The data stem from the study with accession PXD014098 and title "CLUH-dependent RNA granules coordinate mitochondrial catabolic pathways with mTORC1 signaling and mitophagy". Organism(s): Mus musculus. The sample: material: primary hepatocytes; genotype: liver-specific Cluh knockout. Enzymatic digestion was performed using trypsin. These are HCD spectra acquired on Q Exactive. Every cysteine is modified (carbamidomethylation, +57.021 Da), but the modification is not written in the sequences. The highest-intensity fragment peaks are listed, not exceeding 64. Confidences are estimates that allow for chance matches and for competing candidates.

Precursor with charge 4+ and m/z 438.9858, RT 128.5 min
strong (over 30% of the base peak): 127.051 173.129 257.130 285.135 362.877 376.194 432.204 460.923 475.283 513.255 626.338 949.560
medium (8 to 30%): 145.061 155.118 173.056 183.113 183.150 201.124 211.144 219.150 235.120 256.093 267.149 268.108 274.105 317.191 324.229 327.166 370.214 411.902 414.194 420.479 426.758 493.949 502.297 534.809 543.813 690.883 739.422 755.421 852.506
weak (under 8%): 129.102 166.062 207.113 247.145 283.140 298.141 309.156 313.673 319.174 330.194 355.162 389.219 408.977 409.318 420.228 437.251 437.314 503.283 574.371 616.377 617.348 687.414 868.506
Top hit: GDTVFFHPLLIHGSGR (0.99)
Modifications: none; Mass error: +1.9 ppm; Matched intensity: 79%; Bonds covered: 12 of 15; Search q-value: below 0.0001; Stretches of unproven order: G1-D2, S14-R16
Fragment annotation:
475.283  y9²⁺
376.194  y4
173.129  int(TV-CO)
513.255  y5
949.560  y9
257.130  y5²⁺
362.877  y10³⁺
432.204  int(FFH)
460.923  y12³⁺
285.135  int(FH)
626.338  y6
739.422  y7
211.144  int(PL)
543.813  y10²⁺
534.809  y10-H2O²⁺
183.150  int(PL-CO)
324.229  int(PLL)
317.191  y9³⁺
173.056  b2
201.124  int(TV)
183.113  int(TV-H2O)
690.883  y12²⁺
411.902  y11³⁺
370.214  y7²⁺
256.093  b3-H2O
235.120  int(HP)
145.061  a2
852.506  y8
426.758  y8²⁺
493.949  y13³⁺
274.105  b3
247.145  y7³⁺
574.371  int(PLLIH)
313.673  y6²⁺
319.174  y3
355.162  b4-H2O
617.348  y11²⁺
437.314  int(PLLI)